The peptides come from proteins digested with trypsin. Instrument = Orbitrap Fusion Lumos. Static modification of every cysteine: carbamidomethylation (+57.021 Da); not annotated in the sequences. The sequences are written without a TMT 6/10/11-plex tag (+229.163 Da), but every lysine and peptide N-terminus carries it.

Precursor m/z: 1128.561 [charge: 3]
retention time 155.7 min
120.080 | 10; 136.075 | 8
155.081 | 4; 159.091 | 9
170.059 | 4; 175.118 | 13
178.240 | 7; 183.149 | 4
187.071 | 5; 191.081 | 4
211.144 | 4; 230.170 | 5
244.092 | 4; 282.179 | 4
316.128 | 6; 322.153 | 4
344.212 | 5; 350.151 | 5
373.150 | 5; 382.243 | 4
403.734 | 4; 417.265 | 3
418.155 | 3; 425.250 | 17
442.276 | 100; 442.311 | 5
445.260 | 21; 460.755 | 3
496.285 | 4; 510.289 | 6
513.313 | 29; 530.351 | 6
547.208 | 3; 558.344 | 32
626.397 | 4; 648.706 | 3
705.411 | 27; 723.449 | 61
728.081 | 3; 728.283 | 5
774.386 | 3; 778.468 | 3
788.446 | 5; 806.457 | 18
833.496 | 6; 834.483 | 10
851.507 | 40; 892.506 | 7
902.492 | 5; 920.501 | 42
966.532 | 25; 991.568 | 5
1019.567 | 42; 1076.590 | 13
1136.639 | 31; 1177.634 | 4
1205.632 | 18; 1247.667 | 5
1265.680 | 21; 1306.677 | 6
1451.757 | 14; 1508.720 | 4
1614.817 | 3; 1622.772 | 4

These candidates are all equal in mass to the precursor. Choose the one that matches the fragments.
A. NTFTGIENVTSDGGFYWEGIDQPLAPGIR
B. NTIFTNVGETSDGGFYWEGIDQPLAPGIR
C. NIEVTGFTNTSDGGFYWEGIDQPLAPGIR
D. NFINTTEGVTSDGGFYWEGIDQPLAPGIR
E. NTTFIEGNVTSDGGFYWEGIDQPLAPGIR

Option B.

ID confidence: 0.99
Fragment assignments:
120.08: F immonium
136.08: Y immonium
155.08: int(PG)
159.09: W immonium
175.12: y1
183.15: int(PL-CO)
187.07: int(GE)
211.14: int(PL)
230.17: whole tag
244.09: int(DQ)
282.18: int(PLA)
316.13: int(WE)
322.15: int(YW-CO)
344.21: b1
350.15: int(YW)
373.15: int(WEG)
417.27: a2
425.25: y4-NH3
442.28: y4
445.26: b2
496.29: y5-NH3
513.31: y5
530.35: a3
558.34: b3
626.40: y6
705.41: b4
723.45: y7
778.47: a5
788.45: b5-H2O
806.46: b5
834.48: y8-NH3
851.51: y8
892.51: a6
902.49: b6-H2O
920.50: b6
966.53: y9
991.57: a7
1019.57: b7
1076.59: b8
1136.64: y11
1177.63: a9
1205.63: b9
1247.67: y12-H2O
1265.68: y12
1306.68: b10
1451.76: y13
1614.82: y14
1622.77: b14